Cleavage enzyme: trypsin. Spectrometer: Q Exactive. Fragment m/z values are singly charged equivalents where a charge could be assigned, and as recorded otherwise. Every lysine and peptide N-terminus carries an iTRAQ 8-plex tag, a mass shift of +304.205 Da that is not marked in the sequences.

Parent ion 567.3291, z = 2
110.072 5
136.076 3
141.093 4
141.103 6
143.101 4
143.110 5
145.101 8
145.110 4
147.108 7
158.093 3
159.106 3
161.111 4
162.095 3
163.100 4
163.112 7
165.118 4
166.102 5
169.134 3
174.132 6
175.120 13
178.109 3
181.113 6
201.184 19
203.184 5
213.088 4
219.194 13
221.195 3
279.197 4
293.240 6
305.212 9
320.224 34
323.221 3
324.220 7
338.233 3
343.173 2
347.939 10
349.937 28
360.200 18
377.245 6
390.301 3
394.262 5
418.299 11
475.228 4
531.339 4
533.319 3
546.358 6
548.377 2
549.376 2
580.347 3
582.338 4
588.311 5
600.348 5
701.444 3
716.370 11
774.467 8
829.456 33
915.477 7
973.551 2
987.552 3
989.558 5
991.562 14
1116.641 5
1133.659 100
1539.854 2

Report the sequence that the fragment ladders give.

For precursor m/z 567.3291 and charge 2+: neutral mass 1132.644 Da.

y ladder, read from the C-terminal end, beginning with water plus a proton (19.018):
y1 175.120: +156.102 = R
y3 360.200: +185.080 = maybe A + N, or G + Q; order not shown
y4 475.228: +115.028 = D
y5 588.311: +113.083 = L/I
y6 716.370: +128.059 = Q
Intact peptide (MH+) less the final y ion: 417.28 = L/I with the terminal +304.21

From the N-terminus, the b series, with one proton (1.007) as its origin:
b1 418.299: +417.292 = L/I with the terminal +304.21
b2 546.358: +128.059 = Q
b4 774.467: +228.109 = maybe D + L/I, or E + V, or M + P; order not shown
From the last b ion to the whole peptide (MH+ - H2O): 341.17 = a stretch of undetermined residues

Reading, N- to C-terminus: LQLD(185.080 Da)R (unresolved stretches are given as masses). Read L as L or I.

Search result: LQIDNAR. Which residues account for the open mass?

Gap 185.080 -> NA (185.080)
Its calculated mass is 1132.651 Da, and the precursor gives 1132.644.

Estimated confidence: 98%
Peaks accounted for: {"158.093": "y1-NH3", "175.120": "y1", "305.212": "whole tag", "343.173": "y3-NH3", "360.200": "y3", "390.301": "a1", "418.299": "b1", "475.228": "y4", "546.358": "b2", "588.311": "y5", "716.370": "y6", "774.467": "b4", "1133.659": "p"}